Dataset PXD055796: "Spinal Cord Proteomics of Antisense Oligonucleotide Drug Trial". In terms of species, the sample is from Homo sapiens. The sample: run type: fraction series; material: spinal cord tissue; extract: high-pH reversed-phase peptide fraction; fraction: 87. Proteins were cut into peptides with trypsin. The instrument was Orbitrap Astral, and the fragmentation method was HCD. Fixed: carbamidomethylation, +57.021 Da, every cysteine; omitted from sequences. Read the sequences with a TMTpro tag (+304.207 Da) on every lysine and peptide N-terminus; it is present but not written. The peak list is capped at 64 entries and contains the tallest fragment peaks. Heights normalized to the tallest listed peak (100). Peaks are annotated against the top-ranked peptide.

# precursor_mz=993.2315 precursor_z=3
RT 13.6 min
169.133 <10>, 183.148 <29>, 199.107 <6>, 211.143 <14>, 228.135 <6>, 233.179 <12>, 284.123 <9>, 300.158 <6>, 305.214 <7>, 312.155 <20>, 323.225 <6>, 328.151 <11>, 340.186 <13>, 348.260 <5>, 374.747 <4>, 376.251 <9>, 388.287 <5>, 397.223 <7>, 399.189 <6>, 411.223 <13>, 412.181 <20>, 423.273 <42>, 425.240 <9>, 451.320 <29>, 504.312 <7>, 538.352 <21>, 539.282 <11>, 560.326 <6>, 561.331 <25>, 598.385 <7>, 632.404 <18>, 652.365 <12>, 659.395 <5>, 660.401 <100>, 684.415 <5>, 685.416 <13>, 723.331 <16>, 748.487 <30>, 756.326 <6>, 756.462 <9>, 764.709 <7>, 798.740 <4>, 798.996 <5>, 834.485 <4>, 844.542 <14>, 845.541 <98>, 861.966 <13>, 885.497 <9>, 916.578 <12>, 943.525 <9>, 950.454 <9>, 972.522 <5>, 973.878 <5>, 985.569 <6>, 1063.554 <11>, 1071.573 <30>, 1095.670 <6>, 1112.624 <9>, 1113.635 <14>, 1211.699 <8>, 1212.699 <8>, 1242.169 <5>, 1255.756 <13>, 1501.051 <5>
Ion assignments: 183.148: int LP-CO | 211.143: int LP | 228.135: int LN | 284.123: int PGE | 305.214: intact tag | 312.155: int PVD | 340.186: int PLE | 348.260: a1 | 374.747: y4²⁺ | 376.251: b1 | 411.223: int PLEA | 412.181: int PGEQ | 423.273: y5²⁺ | 425.240: int PVDL | 451.320: y1 | 504.312: b3 | 538.352: y2 | 539.282: int PVDLN | 561.331: b4 | 632.404: a5 | 652.365: int PVDLNL | 660.401: b5 | 748.487: y4 | 845.541: y5 | 916.578: y6 | 1071.573: b9 | 1255.756: y9
Top hit: AGAGVPGEQPVDLNLPLEAPPISK, 99%
Mods: only the fixed ones
Explained intensity: 68%
Backbone bonds with an ion: 11 of 23
Protein match: Protein AHNAK2 (AHNAK2, Q8IVF2)
Observed mass: 2976.673 Da
Order not fixed by the main ion series: G2-A3, P6-Q9, P10-L15, P16-E18, P21-I22